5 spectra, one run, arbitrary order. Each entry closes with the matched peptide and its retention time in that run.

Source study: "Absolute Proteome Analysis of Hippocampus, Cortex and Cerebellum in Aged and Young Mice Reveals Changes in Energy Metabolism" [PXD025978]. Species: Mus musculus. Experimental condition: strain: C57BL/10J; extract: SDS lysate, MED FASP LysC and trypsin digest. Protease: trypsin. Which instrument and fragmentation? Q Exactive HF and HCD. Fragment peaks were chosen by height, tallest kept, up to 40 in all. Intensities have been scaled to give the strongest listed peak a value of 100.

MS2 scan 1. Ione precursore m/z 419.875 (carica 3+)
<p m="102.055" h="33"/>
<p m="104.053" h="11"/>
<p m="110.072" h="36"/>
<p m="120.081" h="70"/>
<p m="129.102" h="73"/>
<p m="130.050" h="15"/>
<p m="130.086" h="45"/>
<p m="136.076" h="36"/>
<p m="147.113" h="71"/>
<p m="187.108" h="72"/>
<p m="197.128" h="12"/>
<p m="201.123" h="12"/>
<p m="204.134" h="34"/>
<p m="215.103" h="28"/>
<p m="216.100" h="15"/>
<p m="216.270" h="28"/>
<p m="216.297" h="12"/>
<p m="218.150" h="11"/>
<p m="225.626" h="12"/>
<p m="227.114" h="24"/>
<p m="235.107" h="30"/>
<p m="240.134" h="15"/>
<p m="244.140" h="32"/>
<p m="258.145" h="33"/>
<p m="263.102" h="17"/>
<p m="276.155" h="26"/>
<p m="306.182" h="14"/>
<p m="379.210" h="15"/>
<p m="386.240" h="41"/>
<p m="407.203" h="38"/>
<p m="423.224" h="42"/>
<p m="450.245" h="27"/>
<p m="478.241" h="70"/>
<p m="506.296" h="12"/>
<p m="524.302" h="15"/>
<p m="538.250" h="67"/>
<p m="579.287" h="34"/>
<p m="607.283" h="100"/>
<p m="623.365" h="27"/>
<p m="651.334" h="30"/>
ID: SRYAELDFEK (0.99)
Peak assignments:
| m/z | ion |
|---|---|
| 102.055 | Imm-E |
| 120.081 | Imm-F |
| 129.102 | y(1)-H2O |
| 130.086 | y(1)-NH3 |
| 136.076 | Imm-Y |
| 147.113 | y(1) |
| 227.114 | b(2)-NH3 |
| 235.107 | internal YA |
| 244.140 | b(2) |
| 258.145 | y(2)-H2O |
| 263.102 | internal DF |
| 276.155 | y(2) |
| 379.210 | a(3) |
| 407.203 | b(3) |
| 423.224 | y(3) |
| 450.245 | a(4) |
| 478.241 | b(4) |
| 538.250 | y(4) |
| 579.287 | a(5) |
| 607.283 | b(5) |
| 651.334 | y(5) |
Elution time: 46.8 minutes

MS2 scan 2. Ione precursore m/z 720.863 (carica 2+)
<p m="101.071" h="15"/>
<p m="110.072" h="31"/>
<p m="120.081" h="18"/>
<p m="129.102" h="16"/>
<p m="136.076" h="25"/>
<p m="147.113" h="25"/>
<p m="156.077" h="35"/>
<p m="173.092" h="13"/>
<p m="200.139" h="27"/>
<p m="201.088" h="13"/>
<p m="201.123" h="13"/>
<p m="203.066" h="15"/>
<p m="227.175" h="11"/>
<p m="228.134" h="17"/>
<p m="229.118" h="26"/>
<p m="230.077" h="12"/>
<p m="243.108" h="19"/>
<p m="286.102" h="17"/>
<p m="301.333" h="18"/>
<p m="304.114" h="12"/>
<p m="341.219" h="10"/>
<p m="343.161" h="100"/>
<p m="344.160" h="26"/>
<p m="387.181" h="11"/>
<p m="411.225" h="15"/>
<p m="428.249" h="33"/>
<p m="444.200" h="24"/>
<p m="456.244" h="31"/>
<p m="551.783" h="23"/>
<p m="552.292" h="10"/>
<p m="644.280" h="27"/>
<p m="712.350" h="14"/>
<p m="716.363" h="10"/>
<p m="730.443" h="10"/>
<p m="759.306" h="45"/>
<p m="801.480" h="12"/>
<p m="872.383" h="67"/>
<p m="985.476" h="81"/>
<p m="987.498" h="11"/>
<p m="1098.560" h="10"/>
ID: LDNILLDAEGHCK (0.99)
Peak assignments:
| m/z | ion |
|---|---|
| 110.072 | Imm-H |
| 129.102 | y(1)-H2O |
| 147.113 | y(1) |
| 173.092 | internal AE-CO |
| 200.139 | internal NI-CO |
| 201.088 | internal AE |
| 201.123 | a(2) |
| 227.175 | internal IL |
| 228.134 | internal NI |
| 229.118 | b(2) |
| 230.077 | internal DN |
| 341.219 | internal NIL |
| 343.161 | b(3) |
| 387.181 | y(3) |
| 428.249 | a(4) |
| 444.200 | y(4) |
| 456.244 | b(4) |
| 644.280 | y(6) |
| 712.350 | precursor-NH3^2+ |
| 759.306 | y(7) |
| 872.383 | y(8) |
| 985.476 | y(9) |
| 1098.560 | y(10) |
Elution time: 70.8 minutes

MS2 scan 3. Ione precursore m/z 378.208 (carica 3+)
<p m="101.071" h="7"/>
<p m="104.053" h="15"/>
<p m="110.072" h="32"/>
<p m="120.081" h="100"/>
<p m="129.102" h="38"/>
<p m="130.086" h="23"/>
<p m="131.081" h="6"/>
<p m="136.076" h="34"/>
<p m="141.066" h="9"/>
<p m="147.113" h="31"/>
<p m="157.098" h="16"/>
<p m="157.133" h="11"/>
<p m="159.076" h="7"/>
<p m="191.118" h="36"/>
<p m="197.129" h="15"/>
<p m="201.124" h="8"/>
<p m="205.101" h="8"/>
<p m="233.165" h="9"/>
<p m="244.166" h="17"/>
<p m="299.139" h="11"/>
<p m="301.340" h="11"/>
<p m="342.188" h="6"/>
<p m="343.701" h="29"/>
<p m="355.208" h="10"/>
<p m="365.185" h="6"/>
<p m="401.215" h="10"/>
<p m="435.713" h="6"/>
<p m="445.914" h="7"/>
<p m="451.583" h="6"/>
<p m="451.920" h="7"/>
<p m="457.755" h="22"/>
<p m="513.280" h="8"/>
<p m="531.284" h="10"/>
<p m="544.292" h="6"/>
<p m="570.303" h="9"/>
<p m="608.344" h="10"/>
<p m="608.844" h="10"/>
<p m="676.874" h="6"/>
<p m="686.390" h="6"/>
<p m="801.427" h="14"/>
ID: AFLDARNPTK (0.99)
Peak assignments:
| m/z | ion |
|---|---|
| 120.081 | Imm-F |
| 129.102 | y(1)-H2O |
| 130.086 | y(1)-NH3 |
| 147.113 | y(1) |
| 191.118 | a(2) |
| 342.188 | internal ARN |
| 343.701 | y(6)^2+ |
| 401.215 | y(7)^2+ |
| 457.755 | y(8)^2+ |
| 531.284 | y(9)^2+ |
| 686.390 | y(6) |
| 801.427 | y(7) |
Elution time: 36.2 minutes

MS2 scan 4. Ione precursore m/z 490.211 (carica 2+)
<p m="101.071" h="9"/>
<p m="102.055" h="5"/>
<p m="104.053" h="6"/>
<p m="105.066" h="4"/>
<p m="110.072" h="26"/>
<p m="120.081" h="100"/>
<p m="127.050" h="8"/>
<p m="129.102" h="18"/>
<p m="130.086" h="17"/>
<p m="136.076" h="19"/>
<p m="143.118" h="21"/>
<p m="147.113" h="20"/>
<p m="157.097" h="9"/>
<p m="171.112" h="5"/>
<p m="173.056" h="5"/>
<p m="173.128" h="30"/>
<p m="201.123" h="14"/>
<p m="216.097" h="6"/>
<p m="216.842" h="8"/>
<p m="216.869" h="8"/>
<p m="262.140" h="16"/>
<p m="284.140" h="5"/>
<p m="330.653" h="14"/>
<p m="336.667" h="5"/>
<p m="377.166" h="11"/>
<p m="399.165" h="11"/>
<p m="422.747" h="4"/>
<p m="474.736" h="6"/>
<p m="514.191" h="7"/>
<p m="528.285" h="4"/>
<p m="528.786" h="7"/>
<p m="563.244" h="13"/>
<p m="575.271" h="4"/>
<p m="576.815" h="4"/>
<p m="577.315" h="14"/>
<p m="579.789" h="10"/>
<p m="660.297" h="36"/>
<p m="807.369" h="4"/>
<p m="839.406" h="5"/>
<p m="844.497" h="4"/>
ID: GDFPWDDK (0.99)
Peak assignments:
| m/z | ion |
|---|---|
| 120.081 | Imm-F |
| 129.102 | y(1)-H2O |
| 130.086 | y(1)-NH3 |
| 147.113 | y(1) |
| 173.056 | b(2) |
| 262.140 | y(2) |
| 284.140 | internal PW |
| 330.653 | y(5)^2+ |
| 377.166 | y(3) |
| 399.165 | b(4)-H2O |
| 514.191 | internal PWDD |
| 563.244 | y(4) |
| 660.297 | y(5) |
| 807.369 | y(6) |
Elution time: 64.9 minutes

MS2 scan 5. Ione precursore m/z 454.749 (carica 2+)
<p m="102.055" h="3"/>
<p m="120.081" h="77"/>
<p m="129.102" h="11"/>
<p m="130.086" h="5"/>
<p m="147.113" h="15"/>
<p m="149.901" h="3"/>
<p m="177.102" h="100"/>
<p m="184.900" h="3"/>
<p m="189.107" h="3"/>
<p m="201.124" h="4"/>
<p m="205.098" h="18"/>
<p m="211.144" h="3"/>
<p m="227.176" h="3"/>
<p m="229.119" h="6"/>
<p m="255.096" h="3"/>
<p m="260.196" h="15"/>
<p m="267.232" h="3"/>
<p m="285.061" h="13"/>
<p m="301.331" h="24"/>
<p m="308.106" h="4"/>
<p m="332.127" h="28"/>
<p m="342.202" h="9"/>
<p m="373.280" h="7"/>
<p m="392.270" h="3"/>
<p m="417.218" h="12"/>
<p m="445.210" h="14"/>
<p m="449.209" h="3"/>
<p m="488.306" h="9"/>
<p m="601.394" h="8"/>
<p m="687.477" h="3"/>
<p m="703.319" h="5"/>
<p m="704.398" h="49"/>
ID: GFCIDILK (0.99)
Peak assignments:
| m/z | ion |
|---|---|
| 120.081 | Imm-F |
| 129.102 | y(1)-H2O |
| 130.086 | y(1)-NH3 |
| 147.113 | y(1) |
| 177.102 | a(2) |
| 201.124 | internal ID-CO |
| 205.098 | b(2) |
| 227.176 | internal IL |
| 229.119 | internal ID |
| 260.196 | y(2) |
| 308.106 | b(3) |
| 332.127 | internal CID |
| 342.202 | internal IDI |
| 373.280 | y(3) |
| 445.210 | internal CIDI |
| 488.306 | y(4) |
| 601.394 | y(5) |
| 704.398 | y(6) |
Elution time: 92.3 minutes